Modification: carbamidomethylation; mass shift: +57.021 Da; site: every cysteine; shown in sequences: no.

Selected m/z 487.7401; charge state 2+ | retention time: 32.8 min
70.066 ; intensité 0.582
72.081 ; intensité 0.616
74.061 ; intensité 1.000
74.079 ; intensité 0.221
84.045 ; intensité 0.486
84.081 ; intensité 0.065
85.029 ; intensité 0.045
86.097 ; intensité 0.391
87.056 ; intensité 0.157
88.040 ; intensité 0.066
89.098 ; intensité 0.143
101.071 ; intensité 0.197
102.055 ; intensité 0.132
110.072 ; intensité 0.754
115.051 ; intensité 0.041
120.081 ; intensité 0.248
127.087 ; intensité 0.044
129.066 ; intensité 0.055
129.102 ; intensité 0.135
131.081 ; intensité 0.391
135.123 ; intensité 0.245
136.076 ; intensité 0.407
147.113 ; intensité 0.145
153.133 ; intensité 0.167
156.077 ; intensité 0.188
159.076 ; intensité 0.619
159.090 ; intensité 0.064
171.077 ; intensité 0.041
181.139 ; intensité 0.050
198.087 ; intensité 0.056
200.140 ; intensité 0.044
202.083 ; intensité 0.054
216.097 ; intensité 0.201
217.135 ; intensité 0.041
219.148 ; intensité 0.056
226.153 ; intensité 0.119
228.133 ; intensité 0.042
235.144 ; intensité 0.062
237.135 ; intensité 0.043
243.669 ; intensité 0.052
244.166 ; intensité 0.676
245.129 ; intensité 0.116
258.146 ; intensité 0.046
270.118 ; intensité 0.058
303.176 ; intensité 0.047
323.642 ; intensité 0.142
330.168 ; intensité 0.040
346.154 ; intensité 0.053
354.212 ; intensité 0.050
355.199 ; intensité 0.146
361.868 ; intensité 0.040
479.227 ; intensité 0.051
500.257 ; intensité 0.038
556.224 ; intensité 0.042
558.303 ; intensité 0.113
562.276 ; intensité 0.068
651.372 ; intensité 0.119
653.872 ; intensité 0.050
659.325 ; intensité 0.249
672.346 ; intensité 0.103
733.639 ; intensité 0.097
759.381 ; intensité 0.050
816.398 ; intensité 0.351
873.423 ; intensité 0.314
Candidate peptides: {"TGGSNWQPK": 0.99}
PTMs: none; Theoretical neutral mass: 973.4617 Da; Precursor error: +4.0 ppm; Intensity explained: 53%; Bond coverage: 7 of 8; Source protein: Phosphatidylinositol-binding clathrin assembly protein (PICALM, Q13492); Neutral mass: 973.466 Da; Residues whose order the peaks leave open: W6-Q7
Interpreted peaks:
74.061  a1
244.166  y2
159.076  b2
70.066  imm. P
84.045  imm. Q-NH3
131.081  a2
816.398  y7
873.423  y8
216.097  b3
101.071  imm. Q
87.056  imm. N
355.199  y3-NH3
147.113  y1
129.102  y1-H2O
226.153  y2-H2O
558.303  y4
672.346  y5
84.081  imm. K-NH3
159.090  imm. W
198.087  b3-H2O
202.083  internal-SN
479.227  prec-NH3^2
354.212  y3-H2O
759.381  y6
115.051  internal-GG

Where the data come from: The sample under study is from Homo sapiens. The sample: strain: HCA2-hTert; material: primary fibroblasts; genotype: ATG7 knockout; treatment: heavy SILAC labeling (13C6 Arg, 13C6 Lys); time: 6 days of labeling; medium: SILAC MEM with 15% dialyzed FBS; setting: confluent quiescent culture. For these spectra the fragmentation method was HCD.